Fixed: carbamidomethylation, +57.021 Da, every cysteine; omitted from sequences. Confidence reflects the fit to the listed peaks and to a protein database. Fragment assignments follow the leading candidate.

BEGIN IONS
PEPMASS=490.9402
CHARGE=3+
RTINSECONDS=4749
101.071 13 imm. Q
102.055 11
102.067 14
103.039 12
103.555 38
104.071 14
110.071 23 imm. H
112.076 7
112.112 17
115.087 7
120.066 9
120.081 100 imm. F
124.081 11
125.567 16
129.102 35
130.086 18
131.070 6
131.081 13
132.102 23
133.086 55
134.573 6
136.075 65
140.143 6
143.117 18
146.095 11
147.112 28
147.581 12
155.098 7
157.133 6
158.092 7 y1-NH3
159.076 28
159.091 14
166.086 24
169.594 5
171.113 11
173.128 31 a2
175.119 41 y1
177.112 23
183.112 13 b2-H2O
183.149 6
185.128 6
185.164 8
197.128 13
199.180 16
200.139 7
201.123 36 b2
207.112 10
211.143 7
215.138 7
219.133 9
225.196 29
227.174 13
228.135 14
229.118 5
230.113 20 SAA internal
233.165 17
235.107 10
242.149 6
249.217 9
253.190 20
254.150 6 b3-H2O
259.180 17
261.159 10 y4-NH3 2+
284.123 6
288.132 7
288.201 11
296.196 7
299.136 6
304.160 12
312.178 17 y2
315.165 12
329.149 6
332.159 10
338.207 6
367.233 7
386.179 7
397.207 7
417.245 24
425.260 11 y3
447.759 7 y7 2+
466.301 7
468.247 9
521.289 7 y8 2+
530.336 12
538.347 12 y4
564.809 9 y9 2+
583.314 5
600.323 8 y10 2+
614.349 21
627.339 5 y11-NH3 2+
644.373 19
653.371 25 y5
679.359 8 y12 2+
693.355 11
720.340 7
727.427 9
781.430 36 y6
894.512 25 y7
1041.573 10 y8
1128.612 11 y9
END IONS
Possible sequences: {"ISAASFLQDLIHR": "almost certain, 99%"}
Formula: C66H107N19O19 | Taxon: Homo sapiens | Specificity: one end was not made by the enzyme | Order not fixed by the main ion series: none

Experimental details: The sample originates from Homo sapiens. Sample details: material: cells; treatment: bait: FLAG-S-USP46; extract: tandem affinity purification (anti-FLAG then S-protein). Proteins were subjected to digestion with trypsin. Fragmentation was carried out by HCD, with Q Exactive as the instrument.